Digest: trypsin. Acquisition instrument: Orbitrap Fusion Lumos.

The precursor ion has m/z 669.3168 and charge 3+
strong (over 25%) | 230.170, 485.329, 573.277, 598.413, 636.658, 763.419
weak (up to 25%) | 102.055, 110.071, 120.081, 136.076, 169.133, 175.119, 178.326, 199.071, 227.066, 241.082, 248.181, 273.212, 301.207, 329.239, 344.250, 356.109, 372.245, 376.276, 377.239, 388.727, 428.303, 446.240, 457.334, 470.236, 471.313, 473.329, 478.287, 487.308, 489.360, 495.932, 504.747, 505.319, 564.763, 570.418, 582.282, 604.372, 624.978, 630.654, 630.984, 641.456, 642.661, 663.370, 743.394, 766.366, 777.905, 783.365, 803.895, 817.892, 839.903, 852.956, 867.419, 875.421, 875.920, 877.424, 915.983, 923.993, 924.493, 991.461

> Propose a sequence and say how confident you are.
  (+229.16)-FTIGDHS(+79.97)RFVNC(+45.99)VR: firm

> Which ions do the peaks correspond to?
110.071 (imm(H)); 120.081 (imm(F)); 175.119 (y1); 230.170 (tag ion); 377.239 (b1); 470.236 (y7^2); 478.287 (b2); 504.747 (y8-H3PO4^2); 573.277 (y9-H3PO4^2); 636.658 (p-H3PO4^3); 743.394 (b11-H3PO4^2); 763.419 (b5); 766.366 (y13-H3PO4^2); 783.365 (y6); 817.892 (b12-H3PO4^2); 867.419 (b13-H3PO4^2)

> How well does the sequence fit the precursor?
Computed m/z 669.3162, giving +1.0 ppm error.

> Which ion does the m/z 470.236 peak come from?
m/z 470.236 is identified as y7^2, representing the last 7 residues (RFVNCVR), charge 2+.

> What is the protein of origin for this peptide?
WD repeat-containing protein 1 (Wdr1, O88342), residues 183 to 196.

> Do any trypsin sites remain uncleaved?
missed=1; after R8.